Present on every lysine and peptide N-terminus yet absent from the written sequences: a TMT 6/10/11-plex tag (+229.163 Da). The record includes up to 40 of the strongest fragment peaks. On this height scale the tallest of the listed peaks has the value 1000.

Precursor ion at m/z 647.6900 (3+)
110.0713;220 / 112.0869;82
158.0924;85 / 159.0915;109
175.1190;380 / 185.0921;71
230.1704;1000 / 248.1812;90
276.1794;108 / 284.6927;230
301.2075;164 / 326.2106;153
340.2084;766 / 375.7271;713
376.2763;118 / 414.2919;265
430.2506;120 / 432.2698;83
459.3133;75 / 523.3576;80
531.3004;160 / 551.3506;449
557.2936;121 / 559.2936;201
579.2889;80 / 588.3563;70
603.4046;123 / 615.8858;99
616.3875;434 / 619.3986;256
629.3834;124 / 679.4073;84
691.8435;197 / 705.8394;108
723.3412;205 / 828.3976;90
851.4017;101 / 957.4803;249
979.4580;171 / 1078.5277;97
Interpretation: AIHQALVQQGSAFADR (confidence 99%)
Error: +2.6 ppm
Bonds covered: 11 of 15
Protein: Cytochrome P450 1B1 (CYP1B1, Q16678)
Protein positions: 102-117
Order not shown by the fragments: G10-S11, A12-D15
Labelled peaks: 175.1190 (y_1 +R); 579.2889 (y_5); 723.3412 (y_7 +GS); 851.4017 (y_8 +Q); 979.4580 (y_9 +Q); 1078.5277 (y_10 +V); 301.2075 (b_1 +A); 414.2919 (b_2 +I); 551.3506 (b_3 +H); 276.1794 (b_3^2); 679.4073 (b_4 +Q); 340.2084 (b_4^2); 375.7271 (b_5^2 +A); 432.2698 (b_6^2 +L); 158.0924 (y_1-NH3); 523.3576 (a_3); 110.0713 (imm H); 112.0869 (imm R-NH3); 230.1704 (tag ion)

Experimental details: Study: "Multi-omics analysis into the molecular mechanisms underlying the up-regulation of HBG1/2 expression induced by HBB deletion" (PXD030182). Source organism: Homo sapiens. The study asks how homozygous knockout of HBB in the human erythroid progenitor cell line HUDEP2 leads to up-regulation of HBG1/2 (fetal globin). Wild-type and HBB-knockout cells (three biological replicates each) were compared by ATAC-seq, RNA-seq, TMT-labelled proteomics and TiO2-enriched phosphoproteomics. Sample details: strain: HUDEP2; material: cells; mixed conditions: wild type and HBB knockout. The sample was digested using trypsin. Precursors were fragmented using HCD; instrument: LTQ Orbitrap.